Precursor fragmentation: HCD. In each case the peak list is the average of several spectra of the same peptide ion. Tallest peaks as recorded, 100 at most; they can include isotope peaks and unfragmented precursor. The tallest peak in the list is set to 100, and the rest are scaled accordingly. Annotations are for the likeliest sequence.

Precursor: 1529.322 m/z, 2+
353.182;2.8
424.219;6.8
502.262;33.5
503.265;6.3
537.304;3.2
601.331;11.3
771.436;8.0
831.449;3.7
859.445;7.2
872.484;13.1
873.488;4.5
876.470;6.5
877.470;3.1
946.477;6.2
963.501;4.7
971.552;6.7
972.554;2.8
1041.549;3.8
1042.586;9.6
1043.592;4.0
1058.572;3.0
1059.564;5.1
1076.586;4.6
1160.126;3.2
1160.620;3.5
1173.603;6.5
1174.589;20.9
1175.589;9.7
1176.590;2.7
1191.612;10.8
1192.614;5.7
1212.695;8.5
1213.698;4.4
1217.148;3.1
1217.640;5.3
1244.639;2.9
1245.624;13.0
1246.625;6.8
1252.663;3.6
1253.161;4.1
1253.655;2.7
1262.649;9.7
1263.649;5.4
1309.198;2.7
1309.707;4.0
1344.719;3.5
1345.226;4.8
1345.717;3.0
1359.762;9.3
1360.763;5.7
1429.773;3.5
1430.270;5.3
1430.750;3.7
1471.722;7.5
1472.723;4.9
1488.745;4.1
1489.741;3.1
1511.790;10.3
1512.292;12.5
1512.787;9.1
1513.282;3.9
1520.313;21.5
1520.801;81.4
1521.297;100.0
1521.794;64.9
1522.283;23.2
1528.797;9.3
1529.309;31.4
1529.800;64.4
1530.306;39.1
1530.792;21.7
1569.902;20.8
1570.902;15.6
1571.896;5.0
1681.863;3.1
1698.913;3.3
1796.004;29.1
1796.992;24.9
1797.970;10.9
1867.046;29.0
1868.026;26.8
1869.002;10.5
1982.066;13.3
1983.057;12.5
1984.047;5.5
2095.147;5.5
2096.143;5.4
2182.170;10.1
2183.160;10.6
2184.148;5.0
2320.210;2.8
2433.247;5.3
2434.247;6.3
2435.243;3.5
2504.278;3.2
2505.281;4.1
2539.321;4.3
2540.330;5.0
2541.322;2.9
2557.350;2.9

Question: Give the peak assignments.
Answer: [(353.18, "b4-NH3"), (424.22, "b5-NH3"), (502.26, "y4"), (503.27, "y4 iso1"), (537.30, "b6-NH3"), (601.33, "y5"), (771.44, "y7"), (859.45, "b10-NH3"), (872.48, "y8"), (873.49, "y8 iso1"), (876.47, "b10"), (877.47, "b10 iso1"), (946.48, "b11-NH3"), (963.50, "b11"), (971.55, "y9"), (972.55, "y9 iso1"), (1042.59, "y10"), (1043.59, "y10 iso1"), (1058.57, "b12-H2O"), (1059.56, "b12-NH3"), (1076.59, "b12"), (1160.13, "y22^2"), (1160.62, "y22^2 iso1"), (1173.60, "b13-H2O"), (1174.59, "b13-NH3"), (1175.59, "b13-NH3 iso1"), (1176.59, "b13-NH3 iso2"), (1191.61, "b13"), (1192.61, "b13 iso1"), (1212.70, "y12"), (1213.70, "y12 iso1"), (1217.15, "y24^2"), (1217.64, "y24^2 iso1"), (1244.64, "b14-H2O"), (1245.62, "b14-NH3"), (1246.63, "b14-NH3 iso1"), (1252.66, "y25^2"), (1253.16, "y25^2 iso1"), (1253.66, "y25^2 iso2"), (1262.65, "b14"), (1263.65, "b14 iso1"), (1309.20, "y26^2"), (1309.71, "y26^2 iso1"), (1344.72, "y27^2"), (1345.23, "y27^2 iso1"), (1345.72, "y27^2 iso2"), (1359.76, "y13"), (1360.76, "y13 iso1"), (1429.77, "y29^2"), (1430.27, "y29^2 iso1"), (1430.75, "y29^2 iso2"), (1471.72, "b16-NH3"), (1472.72, "b16-NH3 iso1"), (1488.75, "b16"), (1489.74, "b16 iso1"), (1520.31, "p-H2O^2"), (1520.80, "p-NH3^2"), (1521.30, "p-NH3^2 iso1"), (1521.79, "p-NH3^2 iso2"), (1522.28, "p-NH3^2 iso3"), (1529.31, "p^2"), (1529.80, "p^2 iso1"), (1530.31, "p^2 iso2"), (1530.79, "p^2 iso3"), (1569.90, "y15"), (1570.90, "y15 iso1"), (1571.90, "y15 iso2"), (1681.86, "b18-NH3"), (1796.00, "y17"), (1796.99, "y17 iso1"), (1797.97, "y17 iso2"), (1867.05, "y18"), (1868.03, "y18 iso1"), (1869.00, "y18 iso2"), (1982.07, "y19"), (1983.06, "y19 iso1"), (1984.05, "y19 iso2"), (2095.15, "y20"), (2096.14, "y20 iso1"), (2182.17, "y21"), (2183.16, "y21 iso1"), (2184.15, "y21 iso2")]

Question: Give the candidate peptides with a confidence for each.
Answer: QAGIALAGGHSIDAPEPIFGLAVTGIVPTER
Estimated probability: 0.99